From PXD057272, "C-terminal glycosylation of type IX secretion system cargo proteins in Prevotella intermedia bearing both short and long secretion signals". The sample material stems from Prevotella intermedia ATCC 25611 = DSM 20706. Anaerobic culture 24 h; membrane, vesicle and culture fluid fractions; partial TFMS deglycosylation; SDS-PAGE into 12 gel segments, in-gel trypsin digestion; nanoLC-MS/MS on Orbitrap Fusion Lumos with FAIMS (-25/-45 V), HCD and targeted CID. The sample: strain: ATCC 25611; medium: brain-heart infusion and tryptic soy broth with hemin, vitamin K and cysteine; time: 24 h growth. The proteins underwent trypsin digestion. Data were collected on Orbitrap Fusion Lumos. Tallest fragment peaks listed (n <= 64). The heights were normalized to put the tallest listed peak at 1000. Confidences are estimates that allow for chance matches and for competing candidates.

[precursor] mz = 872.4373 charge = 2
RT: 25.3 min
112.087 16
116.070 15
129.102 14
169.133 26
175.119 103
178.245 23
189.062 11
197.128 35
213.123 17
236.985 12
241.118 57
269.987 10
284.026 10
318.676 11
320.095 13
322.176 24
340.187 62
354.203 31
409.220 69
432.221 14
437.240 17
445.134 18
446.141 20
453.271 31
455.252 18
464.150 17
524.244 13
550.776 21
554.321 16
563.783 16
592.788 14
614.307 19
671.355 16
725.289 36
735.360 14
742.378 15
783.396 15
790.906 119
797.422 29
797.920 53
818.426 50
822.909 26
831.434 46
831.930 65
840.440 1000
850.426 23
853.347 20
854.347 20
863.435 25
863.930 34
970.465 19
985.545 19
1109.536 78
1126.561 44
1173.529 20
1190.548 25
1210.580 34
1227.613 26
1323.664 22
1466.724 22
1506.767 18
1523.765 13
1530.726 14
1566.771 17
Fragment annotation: imm. R-17 at 112.087 | a2 at 169.133 | y1 at 175.119 | b2 at 197.128 | b3-18 at 322.176 | b3 at 340.187 | y3 at 432.221 | b4 at 453.271 | b5 at 554.321 | y5-64 at 671.355 | y5 at 735.360 | y13-64(2+) at 790.906 | y13(2+) at 822.909 | parent-64(2+) at 840.440 | parent-18(2+) at 863.435 | parent-17(2+) at 863.930 | y9-64 at 1126.561 | y9-17 at 1173.529 | y9 at 1190.548 | y10-64 at 1227.613 | y12-17 at 1530.726
Best candidate: VPE[Methyl]ITPTQEM[Oxidation]RQER (90%)
Modified residues: methylation on E3 and oxidation on M10
Measured neutral mass: 1742.860 Da